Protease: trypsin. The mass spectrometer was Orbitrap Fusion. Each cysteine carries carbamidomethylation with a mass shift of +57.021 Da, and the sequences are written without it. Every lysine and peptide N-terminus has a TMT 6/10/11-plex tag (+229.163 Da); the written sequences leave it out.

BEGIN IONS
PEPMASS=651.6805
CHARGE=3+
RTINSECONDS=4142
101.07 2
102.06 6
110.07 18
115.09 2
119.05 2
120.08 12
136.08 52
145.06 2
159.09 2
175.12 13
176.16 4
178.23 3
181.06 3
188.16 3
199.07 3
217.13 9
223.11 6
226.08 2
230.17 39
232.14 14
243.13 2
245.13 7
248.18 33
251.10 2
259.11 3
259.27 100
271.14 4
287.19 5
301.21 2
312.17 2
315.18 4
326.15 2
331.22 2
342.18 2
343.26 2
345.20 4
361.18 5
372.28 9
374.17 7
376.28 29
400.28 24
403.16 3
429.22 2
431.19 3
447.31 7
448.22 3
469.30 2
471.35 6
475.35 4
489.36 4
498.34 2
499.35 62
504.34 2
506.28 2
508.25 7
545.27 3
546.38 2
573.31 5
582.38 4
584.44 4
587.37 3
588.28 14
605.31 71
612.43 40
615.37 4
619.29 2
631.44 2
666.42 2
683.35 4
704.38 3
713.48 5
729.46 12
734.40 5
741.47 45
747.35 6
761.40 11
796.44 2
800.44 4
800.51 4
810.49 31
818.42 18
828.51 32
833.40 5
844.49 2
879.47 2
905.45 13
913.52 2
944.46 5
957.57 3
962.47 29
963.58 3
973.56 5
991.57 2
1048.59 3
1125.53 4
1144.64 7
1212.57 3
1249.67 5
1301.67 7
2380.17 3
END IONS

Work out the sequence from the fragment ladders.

The precursor ion at m/z 651.6805 carries charge 3+, so its neutral mass is 1952.020 Da.

Stepping through the y ions from the C-terminus, beginning from water plus a proton (19.018):
y1 175.12: +156.10 = R
y2 232.14: +57.02 = G
y3 361.18: +129.04 = E
y4 508.25: +147.07 = F
y5 605.31: +97.06 = P
y6 704.38: +99.07 = V
y7 761.40: +57.02 = G
y8 818.42: +57.02 = G
y9 905.45: +87.03 = S
y10 962.47: +57.02 = G
y11 1125.53: +163.06 = Y
y12 1212.57: +87.04 = S
The last y ion falls 740.46 short of MH+, which corresponds to residues left unassigned

b-ion series, N-terminus onward, starting at 1.007 (a proton):
b1 287.19: +286.18 = G with the terminal +229.16
b2 400.28: +113.09 = L/I
b3 499.35: +99.07 = V
b4 612.43: +113.08 = L/I
b5 741.47: +129.04 = E
b6 828.51: +87.04 = S
b7 991.57: +163.06 = Y
b8 1048.59: +57.02 = G
b? 1249.67: +201.08 = a gap, perhaps N + S

For the matched peptide, GIVIESYGSGGVPFEGR, the calculated mass is 1952.021 Da. Telling L from I takes more than these masses.

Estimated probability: 0.99
Peak labels: [(605.31, "y5"), (499.35, "b3"), (136.08, "Imm-Y"), (741.47, "b5"), (612.43, "b4"), (230.17, "cleaved tag"), (828.51, "b6"), (810.49, "b6-H2O"), (962.47, "y10"), (400.28, "b2"), (818.42, "y8"), (232.14, "y2"), (588.28, "y5-NH3"), (175.12, "y1"), (905.45, "y9"), (120.08, "Imm-F"), (761.40, "y7"), (372.28, "a2"), (217.13, "internal PF-CO"), (508.25, "y4"), (374.17, "internal PFE"), (245.13, "internal PF"), (223.11, "internal SY-CO"), (471.35, "a3"), (102.06, "Imm-E"), (713.48, "a5"), (973.56, "b7-H2O"), (1249.67, "b11"), (287.19, "b1"), (361.18, "y3"), (944.46, "y10-H2O"), (1125.53, "y11"), (584.44, "a4"), (800.51, "a6"), (1048.59, "b8"), (259.11, "internal GSGG"), (1212.57, "y12"), (704.38, "y6"), (963.58, "a7"), (431.19, "internal PFEG"), (991.57, "b7"), (243.13, "internal IE"), (251.10, "internal SY"), (145.06, "internal GS")]